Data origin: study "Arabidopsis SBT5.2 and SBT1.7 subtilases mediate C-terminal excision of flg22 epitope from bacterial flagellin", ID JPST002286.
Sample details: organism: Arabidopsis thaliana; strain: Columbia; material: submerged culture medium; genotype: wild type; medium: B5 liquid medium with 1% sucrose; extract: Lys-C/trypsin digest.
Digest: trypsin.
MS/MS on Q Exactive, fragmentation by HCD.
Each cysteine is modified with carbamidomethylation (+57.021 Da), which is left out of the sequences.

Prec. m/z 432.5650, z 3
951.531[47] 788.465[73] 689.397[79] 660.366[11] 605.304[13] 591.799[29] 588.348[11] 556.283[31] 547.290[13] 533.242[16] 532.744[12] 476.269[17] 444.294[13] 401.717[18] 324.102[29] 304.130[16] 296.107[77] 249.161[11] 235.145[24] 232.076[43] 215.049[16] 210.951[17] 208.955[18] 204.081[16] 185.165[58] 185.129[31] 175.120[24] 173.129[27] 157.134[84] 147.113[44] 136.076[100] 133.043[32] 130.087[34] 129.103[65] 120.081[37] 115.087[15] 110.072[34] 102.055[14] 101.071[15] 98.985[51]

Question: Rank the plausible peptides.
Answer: IACYVTVRGEK (99%)

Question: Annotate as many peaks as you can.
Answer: E immonium at 102.06; y1-H2O at 129.10; y1-NH3 at 130.09; C(cam) immonium at 133.04; Y immonium at 136.08; y1 at 147.11; a2 at 157.13; b2 at 185.13; internal AC-CO at 204.08; internal AC at 232.08; internal CY-CO at 296.11; internal CY at 324.10; y8++ at 476.27; y9++ at 556.28; y5 at 588.35; y10++ at 591.80; y6 at 689.40; y7 at 788.47; y8 at 951.53

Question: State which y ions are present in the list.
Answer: y1, y5, y6, y7, y8, y9 and y10.

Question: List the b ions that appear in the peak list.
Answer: b2.

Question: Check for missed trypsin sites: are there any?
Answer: 1 (after R8).